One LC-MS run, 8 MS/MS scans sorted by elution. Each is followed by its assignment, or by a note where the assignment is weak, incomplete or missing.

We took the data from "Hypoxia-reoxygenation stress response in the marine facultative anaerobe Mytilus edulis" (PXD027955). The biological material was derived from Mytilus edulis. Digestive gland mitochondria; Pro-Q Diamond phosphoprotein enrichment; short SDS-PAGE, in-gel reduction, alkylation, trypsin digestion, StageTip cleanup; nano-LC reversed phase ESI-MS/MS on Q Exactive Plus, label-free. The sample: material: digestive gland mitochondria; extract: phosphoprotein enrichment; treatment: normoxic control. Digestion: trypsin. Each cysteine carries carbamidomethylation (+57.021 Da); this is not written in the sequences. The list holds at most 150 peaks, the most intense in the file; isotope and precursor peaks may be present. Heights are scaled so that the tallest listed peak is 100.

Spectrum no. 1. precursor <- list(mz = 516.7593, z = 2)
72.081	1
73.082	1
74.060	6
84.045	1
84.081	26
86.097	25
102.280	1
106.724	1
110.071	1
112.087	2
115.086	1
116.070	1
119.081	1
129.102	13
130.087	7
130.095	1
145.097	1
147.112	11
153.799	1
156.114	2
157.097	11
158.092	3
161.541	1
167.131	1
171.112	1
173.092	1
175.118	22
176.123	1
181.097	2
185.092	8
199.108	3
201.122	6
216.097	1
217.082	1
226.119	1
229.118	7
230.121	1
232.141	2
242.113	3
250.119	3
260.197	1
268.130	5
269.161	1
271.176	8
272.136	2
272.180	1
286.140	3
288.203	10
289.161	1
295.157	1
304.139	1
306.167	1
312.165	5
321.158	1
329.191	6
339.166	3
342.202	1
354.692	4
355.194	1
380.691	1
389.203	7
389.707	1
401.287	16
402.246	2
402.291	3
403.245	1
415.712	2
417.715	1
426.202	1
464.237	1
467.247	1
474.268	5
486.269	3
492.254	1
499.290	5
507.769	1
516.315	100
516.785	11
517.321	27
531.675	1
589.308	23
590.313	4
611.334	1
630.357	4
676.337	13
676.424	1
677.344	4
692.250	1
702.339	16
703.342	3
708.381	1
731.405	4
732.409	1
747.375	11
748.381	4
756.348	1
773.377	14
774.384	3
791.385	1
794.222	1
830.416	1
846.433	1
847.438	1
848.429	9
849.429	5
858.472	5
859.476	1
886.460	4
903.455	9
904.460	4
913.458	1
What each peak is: 175.118 y1; 232.141 y2; 329.191 y3; 492.254 y4; 589.308 y5; 295.157 y5 2+; 676.337 y6; 747.375 y7; 848.429 y8; 185.092 b2; 286.140 b3; 158.092 y1-NH3; 312.165 y3-NH3; 830.416 y8-H2O; 415.712 y8-H2O 2+; 464.237 y9-H2O 2+; 268.130 b3-H2O; 339.166 b4-H2O; 426.202 b5-H2O; 157.097 a2; 74.060 imm(T); 112.087 imm(R-NH3); 176.123 y1 iso1; 590.313 y5 iso1; 677.344 y6 iso1; 748.381 y7 iso1; 849.429 y8 iso1
Call: SPTASPYPGR
Reliability: almost certain, 99%
Bond coverage: 8 of 9 | Neutral mass: 1031.504 Da | Order not fixed by the main ion series: S1-P2

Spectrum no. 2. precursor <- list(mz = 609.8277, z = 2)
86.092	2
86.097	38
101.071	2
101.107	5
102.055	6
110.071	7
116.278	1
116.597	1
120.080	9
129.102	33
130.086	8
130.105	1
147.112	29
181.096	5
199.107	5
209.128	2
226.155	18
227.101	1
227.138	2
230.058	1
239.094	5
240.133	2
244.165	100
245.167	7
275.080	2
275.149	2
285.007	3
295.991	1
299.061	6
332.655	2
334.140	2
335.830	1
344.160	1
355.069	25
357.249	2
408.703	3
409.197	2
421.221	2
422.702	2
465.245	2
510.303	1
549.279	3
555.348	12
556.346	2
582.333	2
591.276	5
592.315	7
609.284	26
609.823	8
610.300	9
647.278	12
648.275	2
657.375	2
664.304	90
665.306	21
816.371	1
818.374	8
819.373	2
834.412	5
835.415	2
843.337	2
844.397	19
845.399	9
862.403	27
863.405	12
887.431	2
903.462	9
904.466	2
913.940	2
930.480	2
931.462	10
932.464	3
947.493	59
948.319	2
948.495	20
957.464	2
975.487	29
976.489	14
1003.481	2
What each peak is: 147.112 y1; 244.165 y2; 357.249 y3; 555.348 y5; 421.221 b3; 549.279 b4; 664.304 b5; 332.655 b5 2+; 862.403 b7; 975.487 b8; 129.102 y1-H2O; 130.086 y1-NH3; 226.155 y2-H2O; 227.138 y2-NH3; 647.278 b5-NH3; 844.397 b7-H2O; 422.702 b7-H2O 2+; 834.412 a7; 947.493 a8; 609.823 precursor 2+; 181.096 internal-PT-H2O; 199.107 internal-PT; 86.097 imm(L/I); 101.071 imm(Q); 101.107 imm(K); 130.105 y1-H2O iso1; 245.167 y2 iso1; 665.306 b5 iso1; 835.415 a7 iso1; 845.399 b7-H2O iso1; 863.405 b7 iso1; 948.495 a8 iso1; 976.489 b8 iso1
Call: RYTQDPTIPK
Reliability: almost certain, 99%
Bond coverage: 6 of 9 | Neutral mass: 1217.641 Da | Order not fixed by the main ion series: R1-T3, P6-T7

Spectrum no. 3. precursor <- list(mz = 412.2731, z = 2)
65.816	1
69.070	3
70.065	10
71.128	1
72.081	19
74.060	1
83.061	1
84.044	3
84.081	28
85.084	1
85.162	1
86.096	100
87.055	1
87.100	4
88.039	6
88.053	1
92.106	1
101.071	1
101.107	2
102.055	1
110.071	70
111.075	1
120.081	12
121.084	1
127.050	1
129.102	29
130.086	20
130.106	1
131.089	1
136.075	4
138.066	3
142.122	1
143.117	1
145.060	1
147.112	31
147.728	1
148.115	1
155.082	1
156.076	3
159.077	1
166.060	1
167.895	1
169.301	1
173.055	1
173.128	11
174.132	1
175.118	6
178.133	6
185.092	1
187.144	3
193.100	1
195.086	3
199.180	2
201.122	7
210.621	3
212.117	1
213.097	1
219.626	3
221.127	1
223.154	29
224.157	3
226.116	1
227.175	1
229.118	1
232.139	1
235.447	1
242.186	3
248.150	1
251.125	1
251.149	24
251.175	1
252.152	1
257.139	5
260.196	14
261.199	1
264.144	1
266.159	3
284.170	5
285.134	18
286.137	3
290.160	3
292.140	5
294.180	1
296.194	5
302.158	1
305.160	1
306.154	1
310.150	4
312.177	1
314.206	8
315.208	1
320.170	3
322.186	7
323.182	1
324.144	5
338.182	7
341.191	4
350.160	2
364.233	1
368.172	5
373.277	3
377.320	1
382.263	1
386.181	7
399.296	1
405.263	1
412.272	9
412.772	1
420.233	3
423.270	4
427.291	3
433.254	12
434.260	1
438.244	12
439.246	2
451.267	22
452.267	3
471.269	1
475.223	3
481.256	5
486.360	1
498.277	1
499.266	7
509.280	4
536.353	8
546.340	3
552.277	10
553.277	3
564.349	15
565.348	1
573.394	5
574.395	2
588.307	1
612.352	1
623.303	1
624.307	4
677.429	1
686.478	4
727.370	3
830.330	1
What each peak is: 147.112 y1; 260.196 y2; 373.277 y3; 486.360 y4; 573.394 y5; 686.478 y6; 251.149 b2; 338.182 b3; 451.267 b4; 564.349 b5; 677.429 b6; 129.102 y1-H2O; 130.086 y1-NH3; 242.186 y2-H2O; 320.170 b3-H2O; 433.254 b4-H2O; 546.340 b5-H2O; 223.154 a2; 423.270 a4; 536.353 a5; 412.272 precursor 2+; 173.128 internal-IS-CO; 199.180 internal-LI-CO; 201.122 internal-IS; 227.175 internal-LI; 296.194 internal-ISL-H2O; 314.206 internal-ISL; 427.291 internal-ISLI; 84.081 imm(K-NH3); 86.096 imm(L/I); 101.107 imm(K); 110.071 imm(H); 85.084 imm(K-NH3) iso1; 87.100 imm(L/I) iso1; 111.075 imm(H) iso1; 130.106 y1-H2O iso1; 131.089 y1-NH3 iso1; 148.115 y1 iso1; 174.132 internal-IS-CO iso1; 224.157 a2 iso1; 252.152 b2 iso1; 261.199 y2 iso1; 315.208 internal-ISL iso1; 412.772 precursor 2+ iso1; 434.260 b4-H2O iso1; 452.267 b4 iso1; 565.348 b5 iso1; 574.395 y5 iso1
Call: HISLILK
Reliability: highly likely, 90%
Close rivals: HLSIILK [less likely, 5%]; HLSILLK [less likely, 5%]
Leucine and isoleucine cannot be told apart here.
Bond coverage: 6 of 6 | Neutral mass: 822.532 Da | Order not fixed by the main ion series: none

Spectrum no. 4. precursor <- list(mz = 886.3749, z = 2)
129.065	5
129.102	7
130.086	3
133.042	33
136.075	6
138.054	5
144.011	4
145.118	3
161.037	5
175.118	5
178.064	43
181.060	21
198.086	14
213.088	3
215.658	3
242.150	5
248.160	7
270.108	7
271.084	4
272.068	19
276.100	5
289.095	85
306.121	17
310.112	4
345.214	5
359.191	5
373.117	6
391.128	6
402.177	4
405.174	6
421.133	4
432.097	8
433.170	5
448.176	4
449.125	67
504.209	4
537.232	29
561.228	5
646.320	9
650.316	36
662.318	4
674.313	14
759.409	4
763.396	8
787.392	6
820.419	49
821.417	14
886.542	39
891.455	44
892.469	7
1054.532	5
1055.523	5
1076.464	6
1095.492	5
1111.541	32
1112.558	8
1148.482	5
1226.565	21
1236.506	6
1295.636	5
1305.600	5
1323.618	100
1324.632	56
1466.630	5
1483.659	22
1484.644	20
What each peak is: 248.160 y2; 537.232 y4; 650.316 y5; 763.396 y6; 820.419 y7; 891.455 y8; 1054.532 y9; 1111.541 y10; 1226.565 y11; 1323.618 y12; 662.318 y12 2+; 1483.659 y13; 289.095 b2; 449.125 b3; 129.102 y1-H2O; 130.086 y1-NH3; 359.191 y3-H2O; 1305.600 y12-H2O; 1466.630 y13-NH3; 271.084 b2-H2O; 272.068 b2-NH3; 432.097 b3-NH3; 133.042 a1; 421.133 a3; 129.065 internal-AG; 213.088 internal-PD; 242.150 internal-AGL; 270.108 internal-PDG; 373.117 internal-CPD; 391.128 internal-CET; 433.170 internal-PDGY; 504.209 internal-LCET; 561.228 internal-PDGYAG; 136.075 imm(Y); 821.417 y7 iso1; 1324.632 y12 iso1
Call: CQCPDGYAGLLCETK
Reliability: almost certain, 99%
Bond coverage: 11 of 14 | Neutral mass: 1770.735 Da | Order not fixed by the main ion series: C1-Q2, C12-E13, T14-K15

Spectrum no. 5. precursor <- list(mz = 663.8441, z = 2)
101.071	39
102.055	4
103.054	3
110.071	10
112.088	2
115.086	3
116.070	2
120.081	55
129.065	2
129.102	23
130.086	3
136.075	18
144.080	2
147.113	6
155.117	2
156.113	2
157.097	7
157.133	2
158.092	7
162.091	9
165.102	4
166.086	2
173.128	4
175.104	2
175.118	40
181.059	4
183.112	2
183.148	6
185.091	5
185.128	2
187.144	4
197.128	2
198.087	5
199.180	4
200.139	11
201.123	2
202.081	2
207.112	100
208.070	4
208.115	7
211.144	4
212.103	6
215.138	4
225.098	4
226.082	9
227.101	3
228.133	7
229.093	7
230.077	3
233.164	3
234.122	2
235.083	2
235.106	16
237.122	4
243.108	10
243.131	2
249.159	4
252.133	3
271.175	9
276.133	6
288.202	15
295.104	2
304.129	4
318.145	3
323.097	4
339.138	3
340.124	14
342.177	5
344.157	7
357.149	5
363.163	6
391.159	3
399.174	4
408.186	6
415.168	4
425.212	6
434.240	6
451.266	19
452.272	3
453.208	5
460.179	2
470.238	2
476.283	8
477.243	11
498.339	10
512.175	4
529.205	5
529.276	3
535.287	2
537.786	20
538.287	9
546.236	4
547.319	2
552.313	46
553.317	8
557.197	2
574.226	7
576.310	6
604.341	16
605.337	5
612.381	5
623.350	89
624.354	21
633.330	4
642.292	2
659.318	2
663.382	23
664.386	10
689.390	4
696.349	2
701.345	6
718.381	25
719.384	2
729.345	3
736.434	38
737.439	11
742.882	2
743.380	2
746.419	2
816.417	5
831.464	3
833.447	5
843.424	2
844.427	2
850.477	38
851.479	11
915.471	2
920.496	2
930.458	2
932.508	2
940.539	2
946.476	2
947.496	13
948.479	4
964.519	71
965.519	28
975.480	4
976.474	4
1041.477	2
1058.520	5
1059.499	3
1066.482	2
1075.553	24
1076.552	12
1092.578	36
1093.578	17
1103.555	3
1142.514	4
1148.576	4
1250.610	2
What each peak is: 175.118 y1; 288.202 y2; 451.266 y3; 552.313 y4; 623.350 y5; 736.434 y6; 850.477 y7; 964.519 y8; 1092.578 y9; 235.106 b2; 363.163 b3; 158.092 y1-NH3; 271.175 y2-NH3; 434.240 y3-NH3; 535.287 y4-NH3; 833.447 y7-NH3; 947.496 y8-NH3; 1075.553 y9-NH3; 537.786 y9-H2O 2+; 460.179 b4-NH3; 574.226 b5-NH3; 207.112 a2; 157.133 internal-LA-CO; 185.128 internal-LA; 200.139 internal-NL-CO; 228.133 internal-NL; 229.093 internal-NN; 243.108 internal-QN; 276.133 internal-FQ; 342.177 internal-NNL; 357.149 internal-QNN; 470.238 internal-QNNL; 101.071 imm(Q); 112.088 imm(R-NH3); 120.081 imm(F); 136.075 imm(Y); 208.115 a2 iso1; 452.272 y3 iso1; 538.287 y9-H2O 2+ iso1; 553.317 y4 iso1; 624.354 y5 iso1; 737.439 y6 iso1; 851.479 y7 iso1; 965.519 y8 iso1; 1076.552 y9-NH3 iso1; 1093.578 y9 iso1
Call: SFQNNLATYLR
Reliability: almost certain, 99%
Bond coverage: 9 of 10 | Neutral mass: 1325.674 Da | Order not fixed by the main ion series: S1-F2

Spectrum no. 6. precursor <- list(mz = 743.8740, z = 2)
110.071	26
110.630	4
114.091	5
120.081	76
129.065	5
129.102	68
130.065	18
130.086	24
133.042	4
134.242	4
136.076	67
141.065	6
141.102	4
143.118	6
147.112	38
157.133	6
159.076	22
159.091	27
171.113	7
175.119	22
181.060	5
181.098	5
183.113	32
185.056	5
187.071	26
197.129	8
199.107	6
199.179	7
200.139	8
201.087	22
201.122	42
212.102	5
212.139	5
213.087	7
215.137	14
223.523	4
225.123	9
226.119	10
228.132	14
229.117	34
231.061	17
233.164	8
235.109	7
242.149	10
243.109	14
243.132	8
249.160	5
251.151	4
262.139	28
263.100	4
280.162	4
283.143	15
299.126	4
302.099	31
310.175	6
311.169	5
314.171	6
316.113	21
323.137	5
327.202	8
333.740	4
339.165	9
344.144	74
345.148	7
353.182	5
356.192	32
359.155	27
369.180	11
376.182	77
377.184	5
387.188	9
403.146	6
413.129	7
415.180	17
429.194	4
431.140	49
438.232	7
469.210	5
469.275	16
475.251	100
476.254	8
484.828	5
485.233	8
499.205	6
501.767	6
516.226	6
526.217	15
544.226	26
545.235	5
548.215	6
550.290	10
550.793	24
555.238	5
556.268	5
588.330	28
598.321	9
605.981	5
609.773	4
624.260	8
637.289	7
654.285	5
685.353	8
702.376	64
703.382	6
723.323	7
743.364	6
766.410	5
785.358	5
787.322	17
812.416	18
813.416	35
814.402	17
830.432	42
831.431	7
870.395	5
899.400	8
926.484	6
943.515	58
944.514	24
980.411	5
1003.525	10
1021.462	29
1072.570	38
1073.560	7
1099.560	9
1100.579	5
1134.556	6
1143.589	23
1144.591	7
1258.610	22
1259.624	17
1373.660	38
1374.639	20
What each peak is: 147.112 y1; 262.139 y2; 376.182 y3; 475.251 y4; 588.330 y5; 702.376 y6; 830.432 y7; 943.515 y8; 1072.570 y9; 1143.589 y10; 1258.610 y11; 1373.660 y12; 229.117 b2; 344.144 b3; 415.180 b4; 544.226 b5; 785.358 b7; 899.400 b8; 129.102 y1-H2O; 130.086 y1-NH3; 359.155 y3-NH3; 685.353 y6-NH3; 812.416 y7-H2O; 813.416 y7-NH3; 926.484 y8-NH3; 526.217 b5-H2O; 201.122 a2; 387.188 a4; 516.226 a5; 159.076 internal-DA-CO; 187.071 internal-DA; 200.139 internal-NI-CO; 201.087 internal-AE; 215.137 internal-EL-CO; 225.123 internal-EL-H2O; 228.132 internal-NI; 231.061 internal-DD; 242.149 internal-LQ; 243.109 internal-QN; 243.132 internal-EL; 302.099 internal-DDA; 314.171 internal-AEL; 316.113 internal-DAE; 327.202 internal-NIV; 356.192 internal-LQN; 429.194 internal-DAEL; 431.140 internal-DDAE; 469.275 internal-LQNI; 485.233 internal-ELQN; 345.148 b3 iso1; 377.184 y3 iso1; 476.254 y4 iso1; 703.382 y6 iso1; 831.431 y7 iso1; 944.514 y8 iso1; 1144.591 y10 iso1; 1259.624 y11 iso1
Call: IDDAELQNIVNDK
Reliability: almost certain, 99%
Bond coverage: 12 of 12 | Neutral mass: 1485.733 Da | Order not fixed by the main ion series: none

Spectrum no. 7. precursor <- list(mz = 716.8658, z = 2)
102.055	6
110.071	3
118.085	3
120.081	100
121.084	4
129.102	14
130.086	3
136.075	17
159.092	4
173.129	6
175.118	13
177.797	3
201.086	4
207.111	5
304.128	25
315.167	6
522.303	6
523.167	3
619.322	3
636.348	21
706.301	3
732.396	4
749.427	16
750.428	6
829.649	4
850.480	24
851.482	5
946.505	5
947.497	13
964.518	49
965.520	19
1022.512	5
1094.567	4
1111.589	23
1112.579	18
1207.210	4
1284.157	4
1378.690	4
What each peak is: 175.118 y1; 522.303 y4; 636.348 y5; 749.427 y6; 850.480 y7; 964.518 y8; 1111.589 y9; 619.322 y5-NH3; 732.396 y6-NH3; 946.505 y8-H2O; 947.497 y8-NH3; 1094.567 y9-NH3; 304.128 b3-H2O; 315.167 internal-INS; 120.081 imm(F); 121.084 imm(F) iso1; 750.428 y6 iso1; 851.482 y7 iso1; 965.520 y8 iso1
Call: SSFFNTINSIFR
Reliability: less likely, 35%
Close rivals: SSFFNTLNSLFR [less likely, 30%]; SSFFNTLNSIFR [less likely, 30%]
Leucine and isoleucine cannot be told apart here.
Neutral mass: 1431.717 Da

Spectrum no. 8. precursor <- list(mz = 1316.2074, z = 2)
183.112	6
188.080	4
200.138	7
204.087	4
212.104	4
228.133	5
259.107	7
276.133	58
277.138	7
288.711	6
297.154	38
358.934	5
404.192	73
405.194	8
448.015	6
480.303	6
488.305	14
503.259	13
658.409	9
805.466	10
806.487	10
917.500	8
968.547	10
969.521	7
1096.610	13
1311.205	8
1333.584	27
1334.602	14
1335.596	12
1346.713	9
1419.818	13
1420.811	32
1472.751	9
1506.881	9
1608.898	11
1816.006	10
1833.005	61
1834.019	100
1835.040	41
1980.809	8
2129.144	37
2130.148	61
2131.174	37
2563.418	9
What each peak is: 488.305 y4; 658.409 y6; 805.466 y7; 968.547 y8; 1096.610 y9; 1419.818 y12; 1833.005 y17; 2129.144 y20; 276.133 b2; 404.192 b3; 503.259 b4; 1816.006 y17-NH3; 259.107 b2-NH3; 200.138 internal-QV-CO; 228.133 internal-QV; 297.154 internal-PAQ; 277.138 b2 iso1; 405.194 b3 iso1; 1834.019 y17 iso1; 2130.148 y20 iso1
Call: FQQVPAQPGATSPLLQYFGILLDK
Reliability: highly likely, 90%
Bond coverage: 10 of 23 | Neutral mass: 2630.400 Da | Order not fixed by the main ion series: F1-Q2, P5-Q7, P8-S12, P13-L15, G19-I20, L21-K24